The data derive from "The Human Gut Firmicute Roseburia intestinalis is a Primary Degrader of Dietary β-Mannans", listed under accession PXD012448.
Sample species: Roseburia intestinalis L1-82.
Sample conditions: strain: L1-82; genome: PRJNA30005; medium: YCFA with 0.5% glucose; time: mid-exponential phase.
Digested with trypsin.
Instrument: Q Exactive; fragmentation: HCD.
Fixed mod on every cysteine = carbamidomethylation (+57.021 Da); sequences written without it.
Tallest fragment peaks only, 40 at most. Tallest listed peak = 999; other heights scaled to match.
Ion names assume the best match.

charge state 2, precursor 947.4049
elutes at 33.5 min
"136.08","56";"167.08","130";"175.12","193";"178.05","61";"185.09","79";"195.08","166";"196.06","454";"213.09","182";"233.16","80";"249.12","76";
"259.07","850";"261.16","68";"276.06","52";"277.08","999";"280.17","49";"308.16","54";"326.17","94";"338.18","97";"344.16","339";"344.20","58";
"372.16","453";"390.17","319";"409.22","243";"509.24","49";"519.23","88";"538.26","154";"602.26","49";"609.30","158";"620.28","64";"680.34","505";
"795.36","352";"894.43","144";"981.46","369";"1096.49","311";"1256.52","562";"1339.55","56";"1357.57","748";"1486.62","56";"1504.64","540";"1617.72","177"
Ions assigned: 175.12 = y1, 338.18 = y2, 409.22 = y3, 538.26 = y4, 609.30 = y5, 680.34 = y6, 795.36 = y7, 894.43 = y8, 981.46 = y9, 1096.49 = y10, 1256.52 = y11, 1357.57 = y12, 1504.64 = y13, 1617.72 = y14, 277.08 = b2, 390.17 = b3, 1339.55 = y12-H2O, 1486.62 = y13-H2O, 213.09 = b2-CH4SO, 259.07 = b2-H2O, 326.17 = b3-CH4SO, 372.16 = b3-H2O, 519.23 = b4-H2O, 620.28 = b5-H2O, 233.16 = int(IF-CO), 249.12 = int(FT), 261.16 = int(IF), 276.06 = int(CD), 509.24 = int(M[Oxidation]IFT), 136.08 = immonium Y
Likeliest peptide: EM[Oxidation]IFTCDSVDAAEAYR (99%)
Chemical formula: C79H120N20O30S2
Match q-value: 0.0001
Source protein: short-chain-enoyl-CoA hydratase (crt, C7G753)
Organism: Roseburia intestinalis
Stretches of unproven order: E1-M2